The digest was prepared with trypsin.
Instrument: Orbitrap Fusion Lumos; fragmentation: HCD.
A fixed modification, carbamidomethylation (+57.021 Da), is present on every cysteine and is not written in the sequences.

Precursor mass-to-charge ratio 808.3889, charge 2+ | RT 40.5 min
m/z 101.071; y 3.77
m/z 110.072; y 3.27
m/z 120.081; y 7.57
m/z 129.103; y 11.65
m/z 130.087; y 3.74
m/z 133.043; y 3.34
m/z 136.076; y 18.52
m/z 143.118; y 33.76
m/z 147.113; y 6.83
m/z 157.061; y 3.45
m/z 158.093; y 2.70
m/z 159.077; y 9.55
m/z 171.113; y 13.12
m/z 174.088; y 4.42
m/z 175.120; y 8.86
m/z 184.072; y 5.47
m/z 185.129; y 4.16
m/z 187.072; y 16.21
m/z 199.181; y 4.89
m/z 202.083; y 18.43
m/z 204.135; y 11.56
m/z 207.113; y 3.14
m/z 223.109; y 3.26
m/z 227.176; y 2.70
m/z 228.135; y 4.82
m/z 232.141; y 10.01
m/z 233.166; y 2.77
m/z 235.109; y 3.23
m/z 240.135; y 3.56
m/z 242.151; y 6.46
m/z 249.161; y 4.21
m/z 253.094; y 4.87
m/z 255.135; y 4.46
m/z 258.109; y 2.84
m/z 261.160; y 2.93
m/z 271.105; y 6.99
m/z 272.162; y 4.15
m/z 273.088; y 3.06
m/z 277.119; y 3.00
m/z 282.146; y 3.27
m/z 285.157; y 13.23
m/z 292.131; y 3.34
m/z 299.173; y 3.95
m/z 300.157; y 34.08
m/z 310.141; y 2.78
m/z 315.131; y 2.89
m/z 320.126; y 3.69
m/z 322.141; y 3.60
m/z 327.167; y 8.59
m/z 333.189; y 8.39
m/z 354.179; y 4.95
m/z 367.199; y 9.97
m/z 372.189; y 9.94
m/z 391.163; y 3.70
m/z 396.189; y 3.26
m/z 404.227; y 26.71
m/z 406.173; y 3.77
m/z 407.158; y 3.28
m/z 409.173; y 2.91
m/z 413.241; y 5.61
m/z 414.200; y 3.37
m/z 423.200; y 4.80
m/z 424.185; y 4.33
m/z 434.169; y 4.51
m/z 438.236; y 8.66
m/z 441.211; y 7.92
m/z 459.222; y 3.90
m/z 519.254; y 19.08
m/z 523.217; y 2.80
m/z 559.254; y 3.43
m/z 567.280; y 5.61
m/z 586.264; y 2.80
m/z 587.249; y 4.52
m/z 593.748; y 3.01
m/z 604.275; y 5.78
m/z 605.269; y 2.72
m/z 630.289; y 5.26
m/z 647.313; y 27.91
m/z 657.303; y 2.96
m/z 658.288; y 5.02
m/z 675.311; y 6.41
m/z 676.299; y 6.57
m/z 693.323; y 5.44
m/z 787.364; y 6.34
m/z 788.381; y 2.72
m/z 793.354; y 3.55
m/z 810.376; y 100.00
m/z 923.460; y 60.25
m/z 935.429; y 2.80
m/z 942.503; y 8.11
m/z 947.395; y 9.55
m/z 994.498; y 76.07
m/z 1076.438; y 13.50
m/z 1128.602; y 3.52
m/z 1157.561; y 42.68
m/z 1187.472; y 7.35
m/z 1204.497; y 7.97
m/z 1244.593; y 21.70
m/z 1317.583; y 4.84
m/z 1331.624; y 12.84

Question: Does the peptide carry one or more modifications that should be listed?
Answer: The answer is no.

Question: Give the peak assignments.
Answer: 175.120: y1+; 232.141: y2+; 333.189: y3+; 404.227: y4+; 519.254: y5+; 647.313: y6+; 810.376: y7+; 923.460: y8+; 994.498: y9+; 1157.561: y10+; 1244.593: y11+; 1331.624: y12+; 171.113: b2+; 285.157: b3+; 372.189: b4+; 459.222: b5+; 693.323: b7+; 158.093: y1-NH3+; 630.289: y6-NH3+; 793.354: y7-NH3+; 354.179: b4-H2O+; 441.211: b5-H2O+; 604.275: b6-H2O+; 675.311: b7-H2O+; 676.299: b7-NH3+; 143.118: a2+; 159.077: internal-TG; 174.088: internal-NS-CO; 184.072: internal-NS-H2O; 185.129: internal-AI; 187.072: internal-DA; 202.083: internal-NS; 207.113: internal-YA-CO; 228.135: internal-LN; 235.109: internal-YA; 292.131: internal-YQ; 315.131: internal-QDA; 322.141: internal-SYA; 407.158: internal-YQD; 409.173: internal-SSYA; 101.071: imm(Q); 136.076: imm(Y)

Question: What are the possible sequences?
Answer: GLNSSYAIYQDATGR
Estimated confidence: 99%

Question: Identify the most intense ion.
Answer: The ion at m/z 810.376 is y7+, corresponding to the last 7 residues (YQDATGR), charge 1+.